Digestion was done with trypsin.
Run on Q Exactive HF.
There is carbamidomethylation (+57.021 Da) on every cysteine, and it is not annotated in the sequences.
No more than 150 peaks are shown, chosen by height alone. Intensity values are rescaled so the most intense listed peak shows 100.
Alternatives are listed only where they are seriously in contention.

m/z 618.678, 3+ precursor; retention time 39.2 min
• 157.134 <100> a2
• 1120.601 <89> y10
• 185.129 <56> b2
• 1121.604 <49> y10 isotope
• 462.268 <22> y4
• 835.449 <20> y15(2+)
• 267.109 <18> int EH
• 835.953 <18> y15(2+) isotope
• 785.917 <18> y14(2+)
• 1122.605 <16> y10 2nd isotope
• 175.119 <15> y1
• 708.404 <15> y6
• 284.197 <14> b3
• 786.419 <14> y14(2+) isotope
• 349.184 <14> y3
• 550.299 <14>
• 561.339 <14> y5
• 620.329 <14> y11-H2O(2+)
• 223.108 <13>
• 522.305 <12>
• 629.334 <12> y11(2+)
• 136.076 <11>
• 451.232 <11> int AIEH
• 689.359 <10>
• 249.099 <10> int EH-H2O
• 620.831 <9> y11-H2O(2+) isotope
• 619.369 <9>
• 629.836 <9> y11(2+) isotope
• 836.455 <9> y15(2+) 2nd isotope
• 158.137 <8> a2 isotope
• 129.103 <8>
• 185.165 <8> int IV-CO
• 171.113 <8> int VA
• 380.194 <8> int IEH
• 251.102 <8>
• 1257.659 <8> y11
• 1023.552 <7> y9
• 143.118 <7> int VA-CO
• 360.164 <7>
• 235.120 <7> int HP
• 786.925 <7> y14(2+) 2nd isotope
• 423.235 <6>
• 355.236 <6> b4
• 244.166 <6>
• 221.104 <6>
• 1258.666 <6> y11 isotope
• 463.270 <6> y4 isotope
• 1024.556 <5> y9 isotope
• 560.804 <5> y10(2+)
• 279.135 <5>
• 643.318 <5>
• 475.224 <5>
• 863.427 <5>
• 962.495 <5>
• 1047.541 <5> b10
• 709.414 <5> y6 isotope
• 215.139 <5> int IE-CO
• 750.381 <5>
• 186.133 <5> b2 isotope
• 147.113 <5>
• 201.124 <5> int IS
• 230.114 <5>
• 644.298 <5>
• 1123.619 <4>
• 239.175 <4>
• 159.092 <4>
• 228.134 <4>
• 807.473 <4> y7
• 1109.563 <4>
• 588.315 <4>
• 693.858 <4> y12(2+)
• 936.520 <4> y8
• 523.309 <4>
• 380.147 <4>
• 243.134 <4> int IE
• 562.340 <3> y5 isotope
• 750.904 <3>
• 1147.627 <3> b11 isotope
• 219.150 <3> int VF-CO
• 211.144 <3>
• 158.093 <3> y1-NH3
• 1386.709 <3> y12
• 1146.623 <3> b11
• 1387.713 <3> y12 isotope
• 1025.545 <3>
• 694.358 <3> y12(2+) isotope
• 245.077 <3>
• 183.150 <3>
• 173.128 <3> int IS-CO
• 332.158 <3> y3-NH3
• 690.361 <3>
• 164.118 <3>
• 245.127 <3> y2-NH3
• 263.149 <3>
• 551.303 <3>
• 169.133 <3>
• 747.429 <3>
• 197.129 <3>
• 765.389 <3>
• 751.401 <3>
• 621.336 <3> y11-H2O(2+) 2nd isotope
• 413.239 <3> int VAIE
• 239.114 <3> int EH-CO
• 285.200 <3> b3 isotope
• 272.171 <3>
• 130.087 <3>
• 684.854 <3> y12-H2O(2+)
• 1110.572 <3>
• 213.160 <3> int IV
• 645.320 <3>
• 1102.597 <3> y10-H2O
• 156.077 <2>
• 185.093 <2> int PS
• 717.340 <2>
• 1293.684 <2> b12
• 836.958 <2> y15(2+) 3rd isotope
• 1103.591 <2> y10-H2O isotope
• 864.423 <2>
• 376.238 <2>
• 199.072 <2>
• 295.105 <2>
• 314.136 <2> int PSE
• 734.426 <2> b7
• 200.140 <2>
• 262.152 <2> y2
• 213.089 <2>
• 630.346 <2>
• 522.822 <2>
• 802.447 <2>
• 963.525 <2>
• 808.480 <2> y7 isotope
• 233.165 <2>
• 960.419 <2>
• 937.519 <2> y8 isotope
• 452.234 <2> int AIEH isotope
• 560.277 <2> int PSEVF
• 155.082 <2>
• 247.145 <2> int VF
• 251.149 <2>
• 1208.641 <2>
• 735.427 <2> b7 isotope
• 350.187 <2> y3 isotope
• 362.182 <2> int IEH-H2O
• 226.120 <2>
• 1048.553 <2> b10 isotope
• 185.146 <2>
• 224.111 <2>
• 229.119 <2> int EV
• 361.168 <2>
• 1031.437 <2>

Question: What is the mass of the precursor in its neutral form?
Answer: The expression (m/z − 1.00728) × 3 evaluates to 1853.012 Da.

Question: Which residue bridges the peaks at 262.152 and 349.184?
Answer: The spacing comes out at 87.032. That corresponds to serine (S), residue mass 87.032.

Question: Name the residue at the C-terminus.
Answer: Arginine (R).

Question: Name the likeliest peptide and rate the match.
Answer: AIVAIEHPSEVFVISSR
Chance of being right: 0.99

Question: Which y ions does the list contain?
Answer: y1, y2, y3, y4, y5, y6, y7, y8, y9, y10, y11, y12, y14 and y15.